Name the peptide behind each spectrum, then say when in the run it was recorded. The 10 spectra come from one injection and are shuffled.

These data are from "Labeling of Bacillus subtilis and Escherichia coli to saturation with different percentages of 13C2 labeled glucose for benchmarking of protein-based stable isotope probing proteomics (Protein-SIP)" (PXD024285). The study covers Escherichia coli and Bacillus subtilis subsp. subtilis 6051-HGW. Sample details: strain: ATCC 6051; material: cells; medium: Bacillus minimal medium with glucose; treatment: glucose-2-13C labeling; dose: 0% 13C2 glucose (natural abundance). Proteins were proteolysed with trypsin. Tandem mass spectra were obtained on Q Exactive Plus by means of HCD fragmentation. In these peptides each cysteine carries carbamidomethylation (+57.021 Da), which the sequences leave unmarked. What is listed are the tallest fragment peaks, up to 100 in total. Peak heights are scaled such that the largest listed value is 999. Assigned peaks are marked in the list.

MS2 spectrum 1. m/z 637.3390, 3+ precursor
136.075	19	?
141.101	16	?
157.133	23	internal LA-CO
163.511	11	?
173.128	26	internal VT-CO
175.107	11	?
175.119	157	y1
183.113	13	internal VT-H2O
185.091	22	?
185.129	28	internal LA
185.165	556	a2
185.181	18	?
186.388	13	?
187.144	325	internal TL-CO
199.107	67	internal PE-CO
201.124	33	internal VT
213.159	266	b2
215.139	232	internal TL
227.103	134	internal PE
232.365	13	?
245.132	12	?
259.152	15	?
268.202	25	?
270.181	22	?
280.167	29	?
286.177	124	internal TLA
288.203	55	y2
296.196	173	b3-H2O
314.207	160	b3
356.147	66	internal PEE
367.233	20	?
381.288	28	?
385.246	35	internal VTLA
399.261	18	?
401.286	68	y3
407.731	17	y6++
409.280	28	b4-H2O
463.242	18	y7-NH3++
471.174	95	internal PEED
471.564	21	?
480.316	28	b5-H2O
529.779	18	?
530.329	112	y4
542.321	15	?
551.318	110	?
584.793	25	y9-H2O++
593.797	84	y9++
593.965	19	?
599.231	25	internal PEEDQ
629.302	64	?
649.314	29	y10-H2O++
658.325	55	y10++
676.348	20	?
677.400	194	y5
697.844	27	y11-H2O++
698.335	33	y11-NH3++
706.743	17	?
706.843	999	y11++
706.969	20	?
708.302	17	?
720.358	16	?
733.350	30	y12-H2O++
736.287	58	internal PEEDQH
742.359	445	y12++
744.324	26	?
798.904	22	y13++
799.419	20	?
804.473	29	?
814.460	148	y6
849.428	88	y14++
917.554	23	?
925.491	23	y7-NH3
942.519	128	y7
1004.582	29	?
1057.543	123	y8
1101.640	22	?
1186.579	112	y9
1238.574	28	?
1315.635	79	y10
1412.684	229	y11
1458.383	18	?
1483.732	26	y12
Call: IVTLAPEEDQHFELIR
Assignment confidence: 0.99
RT (min): 81.7

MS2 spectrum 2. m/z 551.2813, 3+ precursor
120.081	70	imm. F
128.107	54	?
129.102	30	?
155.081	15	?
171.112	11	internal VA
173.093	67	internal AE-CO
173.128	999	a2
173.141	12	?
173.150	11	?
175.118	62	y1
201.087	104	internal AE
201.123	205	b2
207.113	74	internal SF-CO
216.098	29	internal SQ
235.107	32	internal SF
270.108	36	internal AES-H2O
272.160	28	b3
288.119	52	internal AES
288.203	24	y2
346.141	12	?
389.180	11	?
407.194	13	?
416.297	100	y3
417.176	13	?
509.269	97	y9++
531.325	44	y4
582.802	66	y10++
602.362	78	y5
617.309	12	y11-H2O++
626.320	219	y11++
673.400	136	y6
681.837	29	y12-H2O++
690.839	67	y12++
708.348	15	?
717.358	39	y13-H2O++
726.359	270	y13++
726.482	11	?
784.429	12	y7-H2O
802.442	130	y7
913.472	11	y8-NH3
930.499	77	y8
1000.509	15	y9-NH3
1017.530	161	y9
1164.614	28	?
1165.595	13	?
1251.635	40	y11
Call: TVAESFSQEAADKLR
Assignment confidence: 0.99
RT (min): 63.8

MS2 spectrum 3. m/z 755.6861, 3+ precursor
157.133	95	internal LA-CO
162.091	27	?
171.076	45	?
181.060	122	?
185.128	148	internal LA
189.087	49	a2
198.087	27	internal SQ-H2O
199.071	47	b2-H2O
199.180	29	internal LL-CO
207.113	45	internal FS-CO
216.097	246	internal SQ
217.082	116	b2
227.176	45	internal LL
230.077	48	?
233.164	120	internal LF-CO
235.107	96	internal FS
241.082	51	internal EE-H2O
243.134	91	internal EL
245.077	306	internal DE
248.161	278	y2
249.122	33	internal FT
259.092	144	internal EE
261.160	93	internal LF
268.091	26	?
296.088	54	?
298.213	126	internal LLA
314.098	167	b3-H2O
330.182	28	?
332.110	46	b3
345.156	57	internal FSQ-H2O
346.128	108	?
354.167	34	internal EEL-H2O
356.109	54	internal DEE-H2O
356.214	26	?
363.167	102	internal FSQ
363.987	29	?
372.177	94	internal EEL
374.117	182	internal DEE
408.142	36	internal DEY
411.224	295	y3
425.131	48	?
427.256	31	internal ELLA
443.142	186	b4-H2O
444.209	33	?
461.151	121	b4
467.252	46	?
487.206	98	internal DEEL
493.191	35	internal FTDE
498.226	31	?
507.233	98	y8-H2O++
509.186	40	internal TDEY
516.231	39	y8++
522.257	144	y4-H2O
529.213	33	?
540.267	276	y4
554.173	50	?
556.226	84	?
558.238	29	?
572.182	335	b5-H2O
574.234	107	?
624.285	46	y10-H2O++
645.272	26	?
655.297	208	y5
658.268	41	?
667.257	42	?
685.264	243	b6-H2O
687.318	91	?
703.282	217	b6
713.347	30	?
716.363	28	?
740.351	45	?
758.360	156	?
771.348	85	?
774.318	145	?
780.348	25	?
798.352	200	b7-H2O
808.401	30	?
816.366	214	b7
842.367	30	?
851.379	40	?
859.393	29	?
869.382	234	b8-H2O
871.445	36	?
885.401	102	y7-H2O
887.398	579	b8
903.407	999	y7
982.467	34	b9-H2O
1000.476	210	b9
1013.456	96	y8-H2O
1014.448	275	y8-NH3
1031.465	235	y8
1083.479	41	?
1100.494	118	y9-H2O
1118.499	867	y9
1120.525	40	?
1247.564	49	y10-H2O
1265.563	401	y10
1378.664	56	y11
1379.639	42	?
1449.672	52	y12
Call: ESDEELLALFSQFTDEYTK
Assignment confidence: 0.99
RT (min): 121.2

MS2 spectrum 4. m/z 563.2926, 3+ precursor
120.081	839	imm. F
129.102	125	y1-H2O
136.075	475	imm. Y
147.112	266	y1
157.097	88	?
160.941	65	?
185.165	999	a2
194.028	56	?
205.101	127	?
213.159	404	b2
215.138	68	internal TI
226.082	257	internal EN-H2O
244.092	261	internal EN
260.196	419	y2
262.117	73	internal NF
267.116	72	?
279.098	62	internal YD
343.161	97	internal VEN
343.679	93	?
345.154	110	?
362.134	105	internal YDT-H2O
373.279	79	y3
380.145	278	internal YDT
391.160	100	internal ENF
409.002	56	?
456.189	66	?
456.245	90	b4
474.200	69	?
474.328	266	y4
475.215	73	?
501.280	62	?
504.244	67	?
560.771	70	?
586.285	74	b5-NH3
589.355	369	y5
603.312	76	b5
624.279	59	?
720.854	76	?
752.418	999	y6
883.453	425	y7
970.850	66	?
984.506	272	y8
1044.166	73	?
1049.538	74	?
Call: LVENFTTMYDTILK
Assignment confidence: 0.99
RT (min): 102.0

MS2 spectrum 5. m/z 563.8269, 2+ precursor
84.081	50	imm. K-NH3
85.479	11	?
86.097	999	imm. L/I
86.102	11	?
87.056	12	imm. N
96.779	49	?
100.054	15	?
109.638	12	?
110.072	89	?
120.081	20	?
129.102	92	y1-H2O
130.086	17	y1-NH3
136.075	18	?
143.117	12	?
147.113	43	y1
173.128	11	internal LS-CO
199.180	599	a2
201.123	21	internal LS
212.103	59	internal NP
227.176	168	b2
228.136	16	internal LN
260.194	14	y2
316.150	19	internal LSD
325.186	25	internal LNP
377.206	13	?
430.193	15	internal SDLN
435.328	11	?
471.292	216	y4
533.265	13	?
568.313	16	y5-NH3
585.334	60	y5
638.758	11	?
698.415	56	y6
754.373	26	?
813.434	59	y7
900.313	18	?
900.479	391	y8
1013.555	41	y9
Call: ILSDLNPNIK
Assignment confidence: 0.99
RT (min): 66.5

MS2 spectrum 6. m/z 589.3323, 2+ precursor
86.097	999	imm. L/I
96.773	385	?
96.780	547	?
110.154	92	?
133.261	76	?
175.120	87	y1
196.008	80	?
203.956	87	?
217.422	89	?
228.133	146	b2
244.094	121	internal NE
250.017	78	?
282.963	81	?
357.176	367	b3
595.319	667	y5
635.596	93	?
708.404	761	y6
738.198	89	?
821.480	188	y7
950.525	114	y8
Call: LNELLSVFSR
Assignment confidence: 0.98
RT (min): 93.2

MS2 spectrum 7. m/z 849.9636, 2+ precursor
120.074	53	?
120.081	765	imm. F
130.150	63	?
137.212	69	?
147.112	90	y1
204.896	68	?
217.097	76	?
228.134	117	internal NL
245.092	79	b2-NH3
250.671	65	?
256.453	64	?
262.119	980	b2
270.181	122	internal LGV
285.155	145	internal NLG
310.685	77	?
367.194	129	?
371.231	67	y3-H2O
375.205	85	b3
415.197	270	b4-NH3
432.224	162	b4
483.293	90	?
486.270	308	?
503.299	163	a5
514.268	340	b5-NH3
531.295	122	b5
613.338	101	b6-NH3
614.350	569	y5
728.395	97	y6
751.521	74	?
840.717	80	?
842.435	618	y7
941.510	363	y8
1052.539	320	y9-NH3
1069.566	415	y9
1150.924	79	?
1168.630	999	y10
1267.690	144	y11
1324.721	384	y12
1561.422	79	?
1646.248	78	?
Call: FNLGVVQVNNPQELK
Assignment confidence: 0.98
RT (min): 84.8

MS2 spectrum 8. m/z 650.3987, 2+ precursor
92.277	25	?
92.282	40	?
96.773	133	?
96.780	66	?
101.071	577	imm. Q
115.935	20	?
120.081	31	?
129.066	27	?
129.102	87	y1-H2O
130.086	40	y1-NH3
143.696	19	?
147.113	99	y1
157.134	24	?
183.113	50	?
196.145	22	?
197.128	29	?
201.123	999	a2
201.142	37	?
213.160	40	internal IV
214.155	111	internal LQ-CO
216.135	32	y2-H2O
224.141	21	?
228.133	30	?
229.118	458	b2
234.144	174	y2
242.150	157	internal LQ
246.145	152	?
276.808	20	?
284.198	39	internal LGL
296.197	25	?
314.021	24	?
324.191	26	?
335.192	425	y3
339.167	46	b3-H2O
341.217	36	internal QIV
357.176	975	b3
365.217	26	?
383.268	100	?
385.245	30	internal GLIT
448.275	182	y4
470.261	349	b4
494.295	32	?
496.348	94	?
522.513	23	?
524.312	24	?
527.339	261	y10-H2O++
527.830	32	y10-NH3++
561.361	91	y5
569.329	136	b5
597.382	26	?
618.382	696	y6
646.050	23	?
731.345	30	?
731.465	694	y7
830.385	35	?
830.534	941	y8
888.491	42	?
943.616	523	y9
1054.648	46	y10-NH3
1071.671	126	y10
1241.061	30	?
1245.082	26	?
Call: DLQIVLGLITSK
Assignment confidence: 0.99
RT (min): 115.1

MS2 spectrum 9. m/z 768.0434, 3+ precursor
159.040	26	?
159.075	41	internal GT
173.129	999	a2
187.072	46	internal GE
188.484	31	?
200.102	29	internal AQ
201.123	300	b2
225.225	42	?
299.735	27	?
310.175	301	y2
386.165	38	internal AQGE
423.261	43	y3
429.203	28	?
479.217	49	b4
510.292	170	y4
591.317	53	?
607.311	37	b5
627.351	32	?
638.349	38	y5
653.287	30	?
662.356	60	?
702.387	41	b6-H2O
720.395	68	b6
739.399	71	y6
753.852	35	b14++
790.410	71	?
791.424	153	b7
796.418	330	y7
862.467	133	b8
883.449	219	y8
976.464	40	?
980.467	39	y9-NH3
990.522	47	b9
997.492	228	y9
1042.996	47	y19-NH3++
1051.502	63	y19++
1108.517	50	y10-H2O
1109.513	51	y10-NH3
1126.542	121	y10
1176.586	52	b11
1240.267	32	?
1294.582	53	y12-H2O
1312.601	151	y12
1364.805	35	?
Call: SLYDKLAAQGEENSGTQSIYK
Assignment confidence: 0.99
RT (min): 69.2

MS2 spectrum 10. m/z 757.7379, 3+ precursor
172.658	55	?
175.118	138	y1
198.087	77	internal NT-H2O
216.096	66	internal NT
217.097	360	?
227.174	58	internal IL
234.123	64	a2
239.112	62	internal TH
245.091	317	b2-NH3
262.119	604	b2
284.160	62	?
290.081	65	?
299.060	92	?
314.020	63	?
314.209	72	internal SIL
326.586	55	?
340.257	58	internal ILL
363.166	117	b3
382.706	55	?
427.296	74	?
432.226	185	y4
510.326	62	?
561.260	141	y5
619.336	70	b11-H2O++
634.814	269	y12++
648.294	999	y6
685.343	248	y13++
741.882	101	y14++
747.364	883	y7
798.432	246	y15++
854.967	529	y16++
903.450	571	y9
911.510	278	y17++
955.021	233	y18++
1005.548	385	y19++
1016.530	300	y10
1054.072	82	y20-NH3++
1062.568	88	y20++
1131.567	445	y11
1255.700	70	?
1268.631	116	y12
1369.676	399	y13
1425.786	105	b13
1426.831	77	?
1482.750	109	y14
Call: FNTSILLITHDLGVVSEAADR
Assignment confidence: 0.99
RT (min): 103.9